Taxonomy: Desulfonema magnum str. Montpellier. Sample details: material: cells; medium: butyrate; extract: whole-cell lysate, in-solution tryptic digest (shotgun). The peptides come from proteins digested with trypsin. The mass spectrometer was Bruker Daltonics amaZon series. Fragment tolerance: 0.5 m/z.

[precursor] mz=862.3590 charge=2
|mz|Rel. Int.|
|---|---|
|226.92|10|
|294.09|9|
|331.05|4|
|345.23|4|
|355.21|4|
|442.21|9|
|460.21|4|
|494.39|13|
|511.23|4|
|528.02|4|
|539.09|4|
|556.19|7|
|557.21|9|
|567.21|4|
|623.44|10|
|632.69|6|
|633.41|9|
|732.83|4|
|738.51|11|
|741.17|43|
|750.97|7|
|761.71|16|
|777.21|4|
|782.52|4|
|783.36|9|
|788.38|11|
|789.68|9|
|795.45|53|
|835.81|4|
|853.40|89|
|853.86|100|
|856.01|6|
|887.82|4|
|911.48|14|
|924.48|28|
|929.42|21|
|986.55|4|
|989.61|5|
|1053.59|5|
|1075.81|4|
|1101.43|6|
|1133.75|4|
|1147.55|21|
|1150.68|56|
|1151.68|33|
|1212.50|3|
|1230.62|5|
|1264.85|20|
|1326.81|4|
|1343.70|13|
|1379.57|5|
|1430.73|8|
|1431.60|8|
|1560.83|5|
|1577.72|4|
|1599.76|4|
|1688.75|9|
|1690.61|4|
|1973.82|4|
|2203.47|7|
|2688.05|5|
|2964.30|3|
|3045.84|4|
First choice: GWTDNPEEGDELSFK
Conf.: high, 99%
PTMs: none
Molecular formula: C75H106N18O29
Calculated monoisotopic mass: 1722.7373 Da
Mass error: -19.6 ppm
Intensity explained: 65%
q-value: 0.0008
Protein: 4-hydroxybenzoyl-CoA reductase, alpha subunit (hcrA, A0A975BW57)
Position in protein: 583-597
Protein's organism: Desulfonema magnum
Measured neutral mass: 1722.703 Da
Residues the ladder does not order: G1-W2
Assigned peaks: y2 294.09, b3 345.23, b4-H2O 442.21, b4 460.21, y4 494.39, b5-H2O 556.19, b5-NH3 557.21, y5 623.44, y6 738.51, y13^2+ 741.17, b7-H2O 782.52, b7-NH3 783.36, y7 795.45, prec-H2O^2+ 853.86, b8-H2O 911.48, y8 924.48, b8 929.42, b9 986.55, y9 1053.59, b10 1101.43, y10 1150.68, y10 isotope 1151.68, b11-H2O 1212.50, b11 1230.62, y11 1264.85, b12 1343.70, y12 1379.57, b13 1430.73, b13 isotope 1431.60, b14-NH3 1560.83, b14 1577.72